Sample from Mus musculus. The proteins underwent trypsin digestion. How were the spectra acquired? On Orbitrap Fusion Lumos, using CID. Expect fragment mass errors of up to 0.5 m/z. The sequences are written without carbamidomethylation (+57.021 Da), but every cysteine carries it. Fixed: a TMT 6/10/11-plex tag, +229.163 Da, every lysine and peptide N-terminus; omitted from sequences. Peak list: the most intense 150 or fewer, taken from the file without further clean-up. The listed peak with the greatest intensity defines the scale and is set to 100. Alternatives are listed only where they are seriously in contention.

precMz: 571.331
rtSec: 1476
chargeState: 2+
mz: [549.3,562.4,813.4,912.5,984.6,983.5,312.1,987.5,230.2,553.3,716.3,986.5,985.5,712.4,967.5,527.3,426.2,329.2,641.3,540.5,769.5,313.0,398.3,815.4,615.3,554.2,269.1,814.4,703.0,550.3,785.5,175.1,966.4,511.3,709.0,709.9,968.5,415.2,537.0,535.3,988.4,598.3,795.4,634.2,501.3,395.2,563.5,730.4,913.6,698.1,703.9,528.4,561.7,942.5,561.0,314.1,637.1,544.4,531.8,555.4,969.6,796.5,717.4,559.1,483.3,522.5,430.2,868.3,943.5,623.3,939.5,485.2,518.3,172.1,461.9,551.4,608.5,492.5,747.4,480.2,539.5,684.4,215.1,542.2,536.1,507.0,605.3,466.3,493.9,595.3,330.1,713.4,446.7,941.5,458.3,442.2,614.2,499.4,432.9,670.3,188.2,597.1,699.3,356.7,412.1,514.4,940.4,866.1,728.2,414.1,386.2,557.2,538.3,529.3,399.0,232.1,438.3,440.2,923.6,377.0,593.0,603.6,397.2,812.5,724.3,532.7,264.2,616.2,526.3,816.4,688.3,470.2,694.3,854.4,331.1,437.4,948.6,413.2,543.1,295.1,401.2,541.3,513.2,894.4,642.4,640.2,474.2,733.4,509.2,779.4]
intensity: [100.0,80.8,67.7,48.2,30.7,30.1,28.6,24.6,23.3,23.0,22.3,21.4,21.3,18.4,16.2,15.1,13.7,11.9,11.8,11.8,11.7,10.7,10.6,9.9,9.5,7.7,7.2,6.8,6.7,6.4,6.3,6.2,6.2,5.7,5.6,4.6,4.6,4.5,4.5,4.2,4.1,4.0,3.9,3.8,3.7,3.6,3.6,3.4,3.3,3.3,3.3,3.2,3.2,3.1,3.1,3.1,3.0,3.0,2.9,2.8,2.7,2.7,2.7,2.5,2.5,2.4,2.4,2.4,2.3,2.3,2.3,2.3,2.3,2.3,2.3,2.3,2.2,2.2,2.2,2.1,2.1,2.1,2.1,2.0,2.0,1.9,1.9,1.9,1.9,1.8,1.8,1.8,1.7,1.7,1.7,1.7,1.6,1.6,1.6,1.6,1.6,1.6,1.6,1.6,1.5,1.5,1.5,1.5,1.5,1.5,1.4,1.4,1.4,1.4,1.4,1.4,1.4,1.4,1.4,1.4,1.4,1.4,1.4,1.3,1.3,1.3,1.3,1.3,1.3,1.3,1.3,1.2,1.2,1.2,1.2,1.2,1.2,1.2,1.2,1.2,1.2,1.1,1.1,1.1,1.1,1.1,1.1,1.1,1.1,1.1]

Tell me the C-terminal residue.
R, that is, arginine.

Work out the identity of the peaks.
* 562.4 = parent-H2O^2
* 813.4 = b6
* 312.1 = y3-NH3
* 716.3 = y7
* 712.4 = b5
* 967.5 = b8
* 527.3 = b3
* 426.2 = b2
* 329.2 = y3
* 641.3 = b4
* 398.3 = a2
* 815.4 = y8
* 615.3 = y6
* 814.4 = b6 iso1
* 785.5 = a6
* 175.1 = y1
* 968.5 = b8 iso1
* 598.3 = y6-NH3
* 795.4 = b6-H2O
* 501.3 = y5
* 528.4 = b3 iso1
* 717.4 = y7 iso1
* 483.3 = y5-H2O
* 430.2 = y4
* 623.3 = b4-H2O
* 939.5 = a8
* 684.4 = a5
* 215.1 = y2-NH3
* 713.4 = b5 iso1
* 616.2 = y6 iso1
* 816.4 = y8 iso1
* 642.4 = b4 iso1

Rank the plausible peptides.
PVTNATPGR
Est. probability: 0.99

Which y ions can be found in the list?
y1, y3, y4, y5, y6, y7 and y8.

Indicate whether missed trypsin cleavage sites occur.
It has none.